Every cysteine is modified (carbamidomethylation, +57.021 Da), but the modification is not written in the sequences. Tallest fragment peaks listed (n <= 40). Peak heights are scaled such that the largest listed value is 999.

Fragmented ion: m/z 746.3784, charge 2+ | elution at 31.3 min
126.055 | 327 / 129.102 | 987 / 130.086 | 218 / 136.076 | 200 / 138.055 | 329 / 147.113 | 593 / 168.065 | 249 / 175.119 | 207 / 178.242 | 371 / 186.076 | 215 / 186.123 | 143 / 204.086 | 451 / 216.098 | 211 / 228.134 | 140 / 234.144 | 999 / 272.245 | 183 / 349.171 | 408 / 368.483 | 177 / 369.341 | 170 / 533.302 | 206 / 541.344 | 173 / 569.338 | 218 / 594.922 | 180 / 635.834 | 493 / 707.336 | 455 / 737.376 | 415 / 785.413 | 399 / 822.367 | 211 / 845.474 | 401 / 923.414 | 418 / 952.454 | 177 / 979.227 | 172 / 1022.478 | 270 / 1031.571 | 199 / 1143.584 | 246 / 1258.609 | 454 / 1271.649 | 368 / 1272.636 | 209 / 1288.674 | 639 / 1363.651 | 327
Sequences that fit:
1. KGGLNVTDMNLDSK: 99%
Modified residues: none
Monoisotopic mass: 1490.7399 Da
Explained intensity: 54%
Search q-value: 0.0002
From protein: Uncharacterized protein (CTM62_04450, A0A2D3M3Q3)
Location: 30-43
Neutral mass: 1490.742 Da
Peptide ends: one end was not made by the enzyme
What each peak is: 234.144: y2 | 129.102: y1-18 | 147.113: y1 | 707.336: y6 | 1258.609: b12 | 923.414: y8 | 737.376: parent-18^2 | 349.171: y3 | 785.413: b8 | 1363.651: y13 | 1022.478: y9 | 1143.584: b11 | 569.338: b6 | 130.086: y1-17 | 822.367: y7 | 541.344: a6 | 186.123: b2 | 228.134: LN internal

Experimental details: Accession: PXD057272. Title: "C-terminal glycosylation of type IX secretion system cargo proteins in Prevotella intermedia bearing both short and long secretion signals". Sample origin: Prevotella intermedia ATCC 25611 = DSM 20706. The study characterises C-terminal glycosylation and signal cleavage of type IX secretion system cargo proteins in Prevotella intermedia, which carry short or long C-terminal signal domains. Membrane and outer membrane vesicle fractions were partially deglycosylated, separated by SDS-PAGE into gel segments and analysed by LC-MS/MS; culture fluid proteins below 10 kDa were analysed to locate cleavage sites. Peptides were generated by digestion with trypsin. Fragmentation was carried out by HCD, with Orbitrap Fusion Lumos as the instrument.